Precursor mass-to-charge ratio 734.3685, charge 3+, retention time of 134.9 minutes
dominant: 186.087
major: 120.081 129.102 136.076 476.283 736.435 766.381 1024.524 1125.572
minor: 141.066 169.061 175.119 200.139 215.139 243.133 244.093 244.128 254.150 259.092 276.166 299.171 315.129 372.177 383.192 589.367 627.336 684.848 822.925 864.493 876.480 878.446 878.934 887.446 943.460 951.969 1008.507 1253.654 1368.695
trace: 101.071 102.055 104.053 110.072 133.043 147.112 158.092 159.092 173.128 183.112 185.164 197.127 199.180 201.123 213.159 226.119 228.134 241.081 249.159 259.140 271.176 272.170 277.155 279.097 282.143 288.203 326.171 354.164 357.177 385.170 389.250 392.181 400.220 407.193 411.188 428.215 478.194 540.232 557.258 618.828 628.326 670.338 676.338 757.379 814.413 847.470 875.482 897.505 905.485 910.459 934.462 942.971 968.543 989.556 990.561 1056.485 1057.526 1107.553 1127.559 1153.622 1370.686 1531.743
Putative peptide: ANLEELYDKTC(cam)QFLSITR 0.99
PTMs: carbamidomethylation on C11 | Elemental formula: C96H153N25O32S | Calculated mass: 2200.0834 Da | Error: +0.1 ppm | Intensity explained: 78% | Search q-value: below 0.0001 | Taxon: Mus musculus
Fragment matches: 175.119 [y1] | 276.166 [y2] | 389.250 [y3] | 476.283 [y4] | 589.367 [y5] | 736.435 [y6] | 864.493 [y7] | 1024.524 [y8] | 1125.572 [y9] | 1253.654 [y10] | 627.336 [y10++] | 1368.695 [y11] | 684.848 [y11++] | 1531.743 [y12] | 766.381 [y12++] | 822.925 [y13++] | 887.446 [y14++] | 951.969 [y15++] | 1008.507 [y16++] | 186.087 [b2] | 299.171 [b3] | 428.215 [b4] | 557.258 [b5] | 670.338 [b6] | 259.140 [y2-NH3] | 847.470 [y7-NH3] | 1107.553 [y9-H2O] | 618.828 [y10-NH3++] | 676.338 [y11-NH3++] | 757.379 [y12-H2O++] | 814.413 [y13-NH3++] | 878.446 [y14-H2O++] | 878.934 [y14-NH3++] | 942.971 [y15-H2O++] | 943.460 [y15-NH3++] | 169.061 [b2-NH3] | 282.143 [b3-NH3] | 411.188 [b4-NH3] | 540.232 [b5-NH3] | 158.092 [a2] | 271.176 [a3] | 400.220 [a4] | 173.128 [int LS-CO] | 183.112 [int LS-H2O] | 197.127 [int IT-H2O] | 200.139 [int NL-CO] | 201.123 [int LS] | 215.139 [int IT] | 228.134 [int NL] | 241.081 [int EE-H2O] | 243.133 [int LE] | 244.128 [int DK] | 249.159 [int LY-CO] | 259.092 [int EE] | 277.155 [int LY] | 279.097 [int YD] | 354.164 [int LEE-H2O] | 357.177 [int NLE] | 372.177 [int LEE] | 392.181 [int LYD] | 407.193 [int YDK] | 101.071 [immonium Q] | 102.055 [immonium E] | 120.081 [immonium F] | 133.043 [immonium C(cam)] | 136.076 [immonium Y]

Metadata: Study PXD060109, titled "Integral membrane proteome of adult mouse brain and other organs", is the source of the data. Organism: Mus musculus. Recorded for this sample: genotype: wild type; material: forebrain; extract: integral membrane fraction (carbonate-extracted); time: adult. The proteins underwent trypsin digestion.